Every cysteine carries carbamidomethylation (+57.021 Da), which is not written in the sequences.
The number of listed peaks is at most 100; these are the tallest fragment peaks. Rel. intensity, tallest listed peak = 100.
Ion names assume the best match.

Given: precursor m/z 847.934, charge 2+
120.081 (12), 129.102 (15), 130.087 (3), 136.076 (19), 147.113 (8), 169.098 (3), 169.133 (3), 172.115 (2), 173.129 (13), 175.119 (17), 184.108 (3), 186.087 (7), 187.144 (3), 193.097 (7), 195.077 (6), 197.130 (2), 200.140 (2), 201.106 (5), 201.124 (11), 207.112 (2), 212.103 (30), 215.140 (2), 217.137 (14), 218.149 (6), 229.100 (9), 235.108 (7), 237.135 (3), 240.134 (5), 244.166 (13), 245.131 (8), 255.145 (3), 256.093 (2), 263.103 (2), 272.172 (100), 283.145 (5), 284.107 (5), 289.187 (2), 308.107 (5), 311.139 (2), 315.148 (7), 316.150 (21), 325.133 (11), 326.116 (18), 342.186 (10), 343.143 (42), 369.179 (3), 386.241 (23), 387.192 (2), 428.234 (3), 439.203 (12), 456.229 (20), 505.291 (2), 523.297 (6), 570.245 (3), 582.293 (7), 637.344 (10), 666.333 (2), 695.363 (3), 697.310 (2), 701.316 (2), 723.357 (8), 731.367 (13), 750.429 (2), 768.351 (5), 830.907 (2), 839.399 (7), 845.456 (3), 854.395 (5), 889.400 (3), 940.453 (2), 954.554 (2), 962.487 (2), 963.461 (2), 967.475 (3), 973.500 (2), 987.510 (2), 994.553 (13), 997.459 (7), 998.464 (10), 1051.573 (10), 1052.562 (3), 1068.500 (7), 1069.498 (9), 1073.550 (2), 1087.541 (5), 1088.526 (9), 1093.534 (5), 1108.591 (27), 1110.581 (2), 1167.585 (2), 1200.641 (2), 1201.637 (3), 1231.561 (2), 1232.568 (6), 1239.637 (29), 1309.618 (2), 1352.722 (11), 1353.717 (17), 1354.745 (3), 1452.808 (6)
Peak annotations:
147.113 y1
218.149 y2
289.187 y3
386.241 y4
523.297 y5
637.344 y6
750.429 y7
994.553 y9
1051.573 y10
1108.591 y11
1239.637 y12
1352.722 y13
212.103 b2
343.143 b3
456.229 b4
701.316 b7
1309.618 b12
129.102 y1-H2O
130.087 y1-NH3
200.140 y2-H2O
201.124 y2-NH3
195.077 b2-NH3
325.133 b3-H2O
326.116 b3-NH3
439.203 b4-NH3
570.245 b5-NH3
184.108 a2
315.148 a3
428.234 a4
169.098 int PA
201.106 int PM-CO
217.137 int ML-CO
229.100 int PM
240.134 int PAA
245.131 int ML
342.186 int PML
120.081 imm(F)
1353.717 y13+i
Leading candidate: NPMLMGGPFINHPAAK - 0.90
Matched intensity: 51%
Bonds covered: 13 of 15
Precursor neutral mass: 1693.853 Da
Residues the ladder does not order: N1-P2, P8-F9
Probable co-eluting peptide: SLDFYAGTAADSNFSK (2+, m/z 847.39): b3 316.150, y5 582.293, y7 768.351, y10 997.459, y11 1068.500, y12 1231.561

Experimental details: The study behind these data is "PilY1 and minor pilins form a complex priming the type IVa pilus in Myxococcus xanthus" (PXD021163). Sample source (organism): Myxococcus xanthus DK 1622. The sample: strain: DK1622 derivative. The digestion used trypsin. Acquisition instrument: Q Exactive.